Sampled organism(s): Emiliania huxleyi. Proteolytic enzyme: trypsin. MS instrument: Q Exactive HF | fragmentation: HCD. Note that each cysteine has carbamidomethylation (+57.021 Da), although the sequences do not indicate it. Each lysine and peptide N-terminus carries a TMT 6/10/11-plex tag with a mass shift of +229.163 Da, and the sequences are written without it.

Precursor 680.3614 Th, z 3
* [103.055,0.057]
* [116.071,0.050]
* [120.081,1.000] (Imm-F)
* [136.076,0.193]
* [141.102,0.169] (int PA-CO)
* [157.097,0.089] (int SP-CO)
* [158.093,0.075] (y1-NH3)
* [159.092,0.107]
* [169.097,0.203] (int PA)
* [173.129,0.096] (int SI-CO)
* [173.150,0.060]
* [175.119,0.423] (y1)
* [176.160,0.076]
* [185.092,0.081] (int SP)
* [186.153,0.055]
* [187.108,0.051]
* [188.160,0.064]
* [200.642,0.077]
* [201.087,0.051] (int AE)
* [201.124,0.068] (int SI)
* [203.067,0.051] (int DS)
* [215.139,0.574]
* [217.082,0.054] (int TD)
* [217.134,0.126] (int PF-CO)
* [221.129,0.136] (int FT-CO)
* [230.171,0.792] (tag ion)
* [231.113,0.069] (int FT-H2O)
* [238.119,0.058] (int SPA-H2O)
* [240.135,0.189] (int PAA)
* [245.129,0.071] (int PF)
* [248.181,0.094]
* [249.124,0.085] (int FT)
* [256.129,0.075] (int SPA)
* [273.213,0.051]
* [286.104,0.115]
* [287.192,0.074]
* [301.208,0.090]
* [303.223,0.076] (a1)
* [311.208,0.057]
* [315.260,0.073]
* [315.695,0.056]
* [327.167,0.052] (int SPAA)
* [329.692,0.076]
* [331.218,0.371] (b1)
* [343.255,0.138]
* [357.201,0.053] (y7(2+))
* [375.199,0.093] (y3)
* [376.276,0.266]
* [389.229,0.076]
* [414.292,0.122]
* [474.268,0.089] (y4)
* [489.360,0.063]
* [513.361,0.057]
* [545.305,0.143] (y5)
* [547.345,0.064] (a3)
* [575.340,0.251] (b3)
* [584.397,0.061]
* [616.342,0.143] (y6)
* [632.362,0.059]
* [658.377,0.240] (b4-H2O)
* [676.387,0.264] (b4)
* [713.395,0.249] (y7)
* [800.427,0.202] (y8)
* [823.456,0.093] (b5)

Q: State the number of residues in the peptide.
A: 17 residues in total.

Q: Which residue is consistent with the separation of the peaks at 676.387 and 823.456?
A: gap=147.069; residue=phenylalanine (F); residue mass=147.068

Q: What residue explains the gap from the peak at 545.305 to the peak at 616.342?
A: Gap of 71.037 observed, consistent with residue mass 71.037 for alanine (A).

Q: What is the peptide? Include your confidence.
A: TPFTFTDSISPAAVAER
Reliability: firm, 99%

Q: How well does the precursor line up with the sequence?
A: +2.4 ppm, based on a calculated m/z of 680.3597.

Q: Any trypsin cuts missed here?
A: No, none.

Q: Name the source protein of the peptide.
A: Uncharacterized protein (EMIHUDRAFT_444335, R1E5F0), residues 94 to 110.